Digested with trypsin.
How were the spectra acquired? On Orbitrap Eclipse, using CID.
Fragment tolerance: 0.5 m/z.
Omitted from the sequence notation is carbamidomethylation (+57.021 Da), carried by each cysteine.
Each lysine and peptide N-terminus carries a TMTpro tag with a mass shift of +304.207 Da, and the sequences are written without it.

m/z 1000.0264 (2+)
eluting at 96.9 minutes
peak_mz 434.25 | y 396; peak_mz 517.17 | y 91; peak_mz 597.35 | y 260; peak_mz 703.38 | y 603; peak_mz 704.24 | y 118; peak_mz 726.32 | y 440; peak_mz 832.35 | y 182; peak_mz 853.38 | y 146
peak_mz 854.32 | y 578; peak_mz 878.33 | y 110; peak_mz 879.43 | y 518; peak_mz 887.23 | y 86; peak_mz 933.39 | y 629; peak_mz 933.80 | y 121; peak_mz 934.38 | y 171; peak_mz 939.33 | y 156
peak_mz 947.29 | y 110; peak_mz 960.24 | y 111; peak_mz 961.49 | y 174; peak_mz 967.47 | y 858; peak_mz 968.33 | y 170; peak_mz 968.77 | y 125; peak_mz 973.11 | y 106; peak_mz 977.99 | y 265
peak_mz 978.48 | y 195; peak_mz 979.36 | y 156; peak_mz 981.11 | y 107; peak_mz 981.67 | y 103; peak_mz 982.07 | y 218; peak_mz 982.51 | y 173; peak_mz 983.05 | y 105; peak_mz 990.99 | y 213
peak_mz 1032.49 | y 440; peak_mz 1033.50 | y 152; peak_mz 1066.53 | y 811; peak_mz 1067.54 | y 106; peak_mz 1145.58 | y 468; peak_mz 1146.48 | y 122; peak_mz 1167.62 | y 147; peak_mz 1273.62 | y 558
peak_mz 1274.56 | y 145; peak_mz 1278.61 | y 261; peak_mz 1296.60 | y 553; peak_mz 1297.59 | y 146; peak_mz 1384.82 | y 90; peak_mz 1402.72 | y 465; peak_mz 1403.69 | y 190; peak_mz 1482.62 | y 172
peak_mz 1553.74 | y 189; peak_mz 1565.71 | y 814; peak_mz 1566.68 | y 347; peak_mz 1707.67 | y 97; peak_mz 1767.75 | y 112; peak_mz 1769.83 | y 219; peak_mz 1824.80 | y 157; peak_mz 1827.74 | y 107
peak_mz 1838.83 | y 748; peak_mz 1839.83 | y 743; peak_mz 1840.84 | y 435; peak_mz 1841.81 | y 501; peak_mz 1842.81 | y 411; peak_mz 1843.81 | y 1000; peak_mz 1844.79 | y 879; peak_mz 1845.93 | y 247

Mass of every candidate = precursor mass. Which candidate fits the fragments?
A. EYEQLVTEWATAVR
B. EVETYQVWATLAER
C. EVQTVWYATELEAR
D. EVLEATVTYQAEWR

Option A: EYEQLVTEWATAVR. Compare the matched b and y ions: 20 for A, 3 for B, 3 for C and 4 for D.

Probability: 99%
Fragment ions:
517.17	y5
703.38	y6
832.35	y7
933.39	y8
1032.49	y9
1145.58	y10
1273.62	y11
1402.72	y12
1565.71	y13
434.25	b1
597.35	b2
726.32	b3
854.32	b4
967.47	b5
1066.53	b6
1167.62	b7
1296.60	b8
1482.62	b9
1553.74	b10
1824.80	b13
1278.61	b8-18
990.99	prec-18(2+)
704.24	y6 13C
968.33	b5 13C
1033.50	y9 13C
1067.54	b6 13C
1146.48	y10 13C
1274.56	y11 13C
1297.59	b8 13C
1403.69	y12 13C
1566.68	y13 13C